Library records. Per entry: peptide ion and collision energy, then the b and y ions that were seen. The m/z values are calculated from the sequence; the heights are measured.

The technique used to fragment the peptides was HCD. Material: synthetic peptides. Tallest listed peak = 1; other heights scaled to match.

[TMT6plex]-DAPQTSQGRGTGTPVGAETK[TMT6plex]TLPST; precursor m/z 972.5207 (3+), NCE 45
m_z = 207.098 int = 0.050 ion = y2; m_z = 304.150 int = 0.120 ion = y3; m_z = 345.197 int = 1.000 ion = b1
m_z = 416.234 int = 0.360 ion = b2; m_z = 417.234 int = 0.050 ion = y4; m_z = 513.287 int = 0.040 ion = b3
m_z = 585.807 int = 0.010 ion = b9^2; m_z = 641.346 int = 0.090 ion = b4; m_z = 742.393 int = 0.050 ion = b5
m_z = 743.876 int = 0.020 ion = b13^2; m_z = 829.425 int = 0.030 ion = b6; m_z = 870.447 int = 0.020 ion = b16^2
m_z = 905.966 int = 0.010 ion = b17^2; m_z = 957.484 int = 0.030 ion = b7; m_z = 970.487 int = 0.020 ion = b18^2
m_z = 1014.505 int = 0.020 ion = b8

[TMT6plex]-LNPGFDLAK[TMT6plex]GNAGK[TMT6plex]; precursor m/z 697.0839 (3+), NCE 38
m_z = 343.254 int = 0.760 ion = b1; m_z = 376.276 int = 0.120 ion = y1; m_z = 433.297 int = 0.240 ion = y2
m_z = 457.297 int = 1.000 ion = b2; m_z = 504.334 int = 0.190 ion = y3; m_z = 516.832 int = 0.190 ion = y6^2
m_z = 552.351 int = 0.150 ion = y7^2; m_z = 554.350 int = 0.020 ion = b3; m_z = 608.893 int = 0.840 ion = y8^2
m_z = 611.371 int = 0.090 ion = b4; m_z = 618.377 int = 0.110 ion = y4; m_z = 666.406 int = 0.120 ion = y9^2
m_z = 675.399 int = 0.500 ion = y5; m_z = 707.927 int = 0.160 ion = b9^2; m_z = 736.437 int = 0.050 ion = b10^2
m_z = 739.940 int = 0.100 ion = y10^2; m_z = 758.440 int = 0.060 ion = b5; m_z = 768.451 int = 0.110 ion = y11^2
m_z = 793.459 int = 0.090 ion = b11^2; m_z = 816.977 int = 0.850 ion = y12^2; m_z = 828.977 int = 0.030 ion = b12^2
m_z = 857.488 int = 0.050 ion = b13^2; m_z = 873.467 int = 0.360 ion = b6; m_z = 873.999 int = 0.290 ion = y13^2
m_z = 986.551 int = 0.050 ion = b7; m_z = 1032.657 int = 0.060 ion = y6; m_z = 1057.588 int = 0.040 ion = b8
m_z = 1103.694 int = 0.030 ion = y7; m_z = 1216.778 int = 0.020 ion = y8; m_z = 1331.805 int = 0.030 ion = y9

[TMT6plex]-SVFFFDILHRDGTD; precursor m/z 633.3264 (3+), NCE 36
m_z = 134.045 int = 0.050 ion = y1; m_z = 317.202 int = 0.070 ion = b1; m_z = 350.654 int = 0.330 ion = y6^2
m_z = 407.196 int = 0.150 ion = y7^2; m_z = 416.271 int = 0.330 ion = b2; m_z = 463.738 int = 0.080 ion = y8^2
m_z = 563.242 int = 0.260 ion = y5; m_z = 563.339 int = 1.000 ion = b3; m_z = 700.301 int = 0.760 ion = y6
m_z = 710.407 int = 0.750 ion = b4; m_z = 803.933 int = 0.060 ion = b11^2; m_z = 813.385 int = 0.650 ion = y7
m_z = 857.476 int = 0.070 ion = b5; m_z = 926.469 int = 0.210 ion = y8; m_z = 972.503 int = 0.910 ion = b6
m_z = 1041.496 int = 0.270 ion = y9; m_z = 1085.587 int = 0.170 ion = b7; m_z = 1188.564 int = 0.090 ion = y10

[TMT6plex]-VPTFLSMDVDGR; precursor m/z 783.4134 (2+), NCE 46
m_z = 175.119 int = 0.190 ion = y1; m_z = 232.140 int = 1.000 ion = y2; m_z = 329.239 int = 0.300 ion = b1
m_z = 347.167 int = 0.070 ion = y3; m_z = 426.291 int = 0.010 ion = b2; m_z = 446.236 int = 0.200 ion = y4
m_z = 527.339 int = 0.060 ion = b3; m_z = 561.263 int = 0.030 ion = y5; m_z = 674.407 int = 0.080 ion = b4
m_z = 692.303 int = 0.020 ion = y6; m_z = 779.335 int = 0.040 ion = y7; m_z = 787.492 int = 0.020 ion = b5
m_z = 874.524 int = 0.010 ion = b6; m_z = 892.419 int = 0.030 ion = y8; m_z = 1039.488 int = 0.020 ion = y9
m_z = 1140.535 int = 0.020 ion = y10; m_z = 1237.588 int = 0.040 ion = y11

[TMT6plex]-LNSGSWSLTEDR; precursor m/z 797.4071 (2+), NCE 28
m_z = 175.119 int = 1.000 ion = y1; m_z = 290.146 int = 0.590 ion = y2; m_z = 343.254 int = 0.480 ion = b1
m_z = 419.188 int = 0.030 ion = y3; m_z = 457.297 int = 0.190 ion = b2; m_z = 520.236 int = 0.070 ion = y4
m_z = 544.329 int = 0.100 ion = b3; m_z = 601.351 int = 0.090 ion = b4; m_z = 633.320 int = 0.040 ion = y5
m_z = 688.383 int = 0.110 ion = b5; m_z = 720.352 int = 0.090 ion = y6; m_z = 874.462 int = 0.130 ion = b6
m_z = 906.432 int = 0.040 ion = y7; m_z = 961.494 int = 0.100 ion = b7; m_z = 993.464 int = 0.050 ion = y8
m_z = 1050.485 int = 0.100 ion = y9; m_z = 1074.578 int = 0.120 ion = b8; m_z = 1137.517 int = 0.110 ion = y10
m_z = 1175.626 int = 0.100 ion = b9; m_z = 1251.560 int = 0.320 ion = y11; m_z = 1304.668 int = 0.210 ion = b10
m_z = 1419.695 int = 0.440 ion = b11